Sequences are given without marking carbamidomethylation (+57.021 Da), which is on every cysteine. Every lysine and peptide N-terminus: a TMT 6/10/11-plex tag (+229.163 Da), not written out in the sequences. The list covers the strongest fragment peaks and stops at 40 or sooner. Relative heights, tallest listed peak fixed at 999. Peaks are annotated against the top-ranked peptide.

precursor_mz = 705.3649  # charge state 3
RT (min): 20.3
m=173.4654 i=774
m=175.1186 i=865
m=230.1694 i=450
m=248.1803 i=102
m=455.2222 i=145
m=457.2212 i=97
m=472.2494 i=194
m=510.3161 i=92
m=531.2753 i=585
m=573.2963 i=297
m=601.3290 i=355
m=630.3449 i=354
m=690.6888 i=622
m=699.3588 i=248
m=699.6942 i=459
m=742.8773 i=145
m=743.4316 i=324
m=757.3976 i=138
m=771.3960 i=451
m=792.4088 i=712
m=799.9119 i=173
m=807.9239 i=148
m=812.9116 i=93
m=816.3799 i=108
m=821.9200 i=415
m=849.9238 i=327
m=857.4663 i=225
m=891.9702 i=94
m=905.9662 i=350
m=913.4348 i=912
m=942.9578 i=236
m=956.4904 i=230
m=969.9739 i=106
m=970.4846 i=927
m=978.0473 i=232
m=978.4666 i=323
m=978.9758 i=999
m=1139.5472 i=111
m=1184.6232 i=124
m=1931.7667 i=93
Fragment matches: 175.1186: y(1); 230.1694: tag ion; 455.2222: y(4)-NH3; 457.2212: y(8)^2; 472.2494: y(4); 531.2753: b(2); 573.2963: y(5); 601.3290: b(8)^2; 630.3449: b(3); 699.3588: precursor-H2O^3; 699.6942: precursor-NH3^3; 742.8773: y(13)^2; 743.4316: b(4); 771.3960: b(11)^2; 792.4088: y(14)^2; 812.9116: b(12)-H2O^2; 816.3799: y(7); 821.9200: b(12)^2; 849.9238: y(15)^2; 857.4663: b(5); 905.9662: b(14)^2; 913.4348: y(8); 970.4846: b(15)^2; 1139.5472: y(10)-NH3; 1184.6232: b(8)-NH3
Shortlist: {"WDVLNTSRPNETPAER": "99%"}
Modified residues: only the fixed ones; Chemical formula: C88[13C]4H145N26[15N]O30; Precursor error: -1.3 ppm; Share of listed intensity explained: 68%; Source protein: Putative rho-GTPase-activating protein (CTHT_0029220, G0S834); Species: Chaetomium thermophilum

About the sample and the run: Species sampled: Thermochaetoides thermophila. The study asks how the thermophilic fungus Chaetomium thermophilum adapts to high temperature. Mycelia grown for 3 days at the minimum, optimum and maximum growth temperatures (30, 50 and 55 °C) were compared by TMT-labelled quantitative proteomics and HILIC-enriched N-glycoproteomics. Sample conditions: strain: CGMCC 3.17990; material: mycelium; medium: CCM medium; time: 3 days growth; temperature: 30, 50 and 55 °C mixed in one TMT set; fraction: 3. Digestion of the proteins employed trypsin. Fragment spectra were generated by HCD and measured on Q Exactive Plus.